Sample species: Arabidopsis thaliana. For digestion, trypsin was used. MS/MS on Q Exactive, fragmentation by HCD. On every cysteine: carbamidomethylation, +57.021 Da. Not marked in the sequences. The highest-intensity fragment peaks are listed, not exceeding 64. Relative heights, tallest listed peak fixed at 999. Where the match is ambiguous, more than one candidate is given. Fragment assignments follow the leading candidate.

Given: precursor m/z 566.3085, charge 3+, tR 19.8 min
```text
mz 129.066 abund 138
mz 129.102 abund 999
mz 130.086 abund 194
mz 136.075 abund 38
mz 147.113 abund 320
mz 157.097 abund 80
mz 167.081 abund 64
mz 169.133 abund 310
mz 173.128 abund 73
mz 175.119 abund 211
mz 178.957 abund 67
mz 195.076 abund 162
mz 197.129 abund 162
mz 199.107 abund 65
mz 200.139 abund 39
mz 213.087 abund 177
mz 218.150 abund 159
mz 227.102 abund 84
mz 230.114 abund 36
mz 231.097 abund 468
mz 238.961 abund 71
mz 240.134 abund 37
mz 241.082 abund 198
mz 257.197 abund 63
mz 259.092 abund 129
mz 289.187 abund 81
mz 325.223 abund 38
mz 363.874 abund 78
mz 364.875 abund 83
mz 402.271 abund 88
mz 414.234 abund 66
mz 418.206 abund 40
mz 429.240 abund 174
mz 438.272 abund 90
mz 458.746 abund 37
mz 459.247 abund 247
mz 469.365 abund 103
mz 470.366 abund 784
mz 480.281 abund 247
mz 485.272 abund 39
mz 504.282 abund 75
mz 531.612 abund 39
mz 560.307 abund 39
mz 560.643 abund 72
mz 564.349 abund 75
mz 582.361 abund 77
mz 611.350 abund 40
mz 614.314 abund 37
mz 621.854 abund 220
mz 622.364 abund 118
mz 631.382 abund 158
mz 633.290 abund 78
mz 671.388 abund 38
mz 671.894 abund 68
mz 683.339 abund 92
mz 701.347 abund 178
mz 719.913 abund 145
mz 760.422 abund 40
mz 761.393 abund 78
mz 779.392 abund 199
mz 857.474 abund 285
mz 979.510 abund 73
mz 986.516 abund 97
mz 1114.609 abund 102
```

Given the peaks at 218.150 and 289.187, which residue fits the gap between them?
A gap of 71.037 fits alanine (A), residue mass 71.037.

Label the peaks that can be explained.
mz,ion
147.113,y1
218.150,y2
289.187,y3
402.271,y4
631.382,y6
760.422,y7
857.474,y8
429.240,y8++
986.516,y9
1114.609,y10
621.854,y11++
671.388,y12++
719.913,y13++
480.281,y13+++
259.092,b2
129.102,y1-H2O
130.086,y1-NH3
200.139,y2-H2O
241.082,b2-H2O
231.097,a2
560.307,p-H2O+++
325.223,int. PVK
414.234,int. TQLA
582.361,int. PVKKE
560.643,p-H2O+++ isotope

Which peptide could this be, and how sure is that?
EEPVKKEPETQLAAK - almost certain